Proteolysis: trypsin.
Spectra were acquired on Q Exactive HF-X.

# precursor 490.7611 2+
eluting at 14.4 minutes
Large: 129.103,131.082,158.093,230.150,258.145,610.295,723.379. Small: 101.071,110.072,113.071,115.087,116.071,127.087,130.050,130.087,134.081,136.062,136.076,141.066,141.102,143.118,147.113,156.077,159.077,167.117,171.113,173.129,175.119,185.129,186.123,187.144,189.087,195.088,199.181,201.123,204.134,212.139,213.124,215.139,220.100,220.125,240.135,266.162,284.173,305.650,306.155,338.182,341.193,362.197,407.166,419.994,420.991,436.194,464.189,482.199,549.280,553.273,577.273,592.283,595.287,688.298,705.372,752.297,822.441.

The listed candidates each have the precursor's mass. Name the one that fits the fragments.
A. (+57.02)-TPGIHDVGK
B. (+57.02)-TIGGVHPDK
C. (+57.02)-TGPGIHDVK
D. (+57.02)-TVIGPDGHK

Result: D, (+57.02)-TVIGPDGHK. Count of matched b and y ions: 4 for A, 3 for B, 3 for C and 11 for D.

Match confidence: probable, 85%
Identified fragments: 147.11 = y1, 284.17 = y2, 341.19 = y3, 553.27 = y5, 610.30 = y6, 305.65 = y6++, 723.38 = y7, 362.20 = y7++, 822.44 = y8, 159.08 = b1, 258.15 = b2, 129.10 = y1-H2O, 130.09 = y1-NH3, 266.16 = y2-H2O, 220.10 = y4-NH3++, 592.28 = y6-H2O, 705.37 = y7-H2O, 240.14 = b2-H2O, 131.08 = a1, 230.15 = a2, 143.12 = IG-CO internal, 171.11 = IG internal, 195.09 = GH internal, 407.17 = PDGH internal, 110.07 = imm(H)